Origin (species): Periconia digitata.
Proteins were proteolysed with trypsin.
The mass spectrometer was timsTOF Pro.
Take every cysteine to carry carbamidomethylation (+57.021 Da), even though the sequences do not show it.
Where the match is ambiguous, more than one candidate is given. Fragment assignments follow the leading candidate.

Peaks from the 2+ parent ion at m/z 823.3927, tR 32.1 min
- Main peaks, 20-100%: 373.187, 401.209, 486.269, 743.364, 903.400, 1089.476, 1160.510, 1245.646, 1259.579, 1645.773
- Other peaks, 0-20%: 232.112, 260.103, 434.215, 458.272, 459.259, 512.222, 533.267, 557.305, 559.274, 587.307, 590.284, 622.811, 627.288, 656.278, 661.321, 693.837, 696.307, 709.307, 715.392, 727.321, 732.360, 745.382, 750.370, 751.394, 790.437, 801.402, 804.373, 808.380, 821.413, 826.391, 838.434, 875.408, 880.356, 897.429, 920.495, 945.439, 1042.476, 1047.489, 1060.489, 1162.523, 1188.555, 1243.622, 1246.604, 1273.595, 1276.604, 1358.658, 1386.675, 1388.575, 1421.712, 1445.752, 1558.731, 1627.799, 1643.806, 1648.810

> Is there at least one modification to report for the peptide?
No reportable modification.

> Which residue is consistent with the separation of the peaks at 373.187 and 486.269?
Observed 113.082, residue mass 113.084, matched to leucine or isoleucine (L/I).

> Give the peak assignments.
a2 at 232.112, b2 at 260.103, b3 at 373.187, y3 at 401.209, a4 at 458.272, b4 at 486.269, b5 at 557.305, y12 2+ at 693.837, y7 at 743.364, y8 at 903.400, b9 at 1089.476, y10 at 1160.510, y11 at 1273.595, y12 at 1386.675, prec at 1645.773

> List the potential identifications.
#1 CVLIAWCGEGVPER (almost certain)

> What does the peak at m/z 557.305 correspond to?
What appears at m/z 557.305 is b5, namely the first 5 residues (CVLIA), charge 1+.

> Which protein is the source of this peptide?
Actin binding protein (PDIGIT_LOCUS5228, A0A9W4XHU7), residues 101 to 114.

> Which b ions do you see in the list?
b2, b3, b4, b5 and b9.

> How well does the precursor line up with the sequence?
The error is -2.7 ppm relative to the theoretical m/z of 823.3949.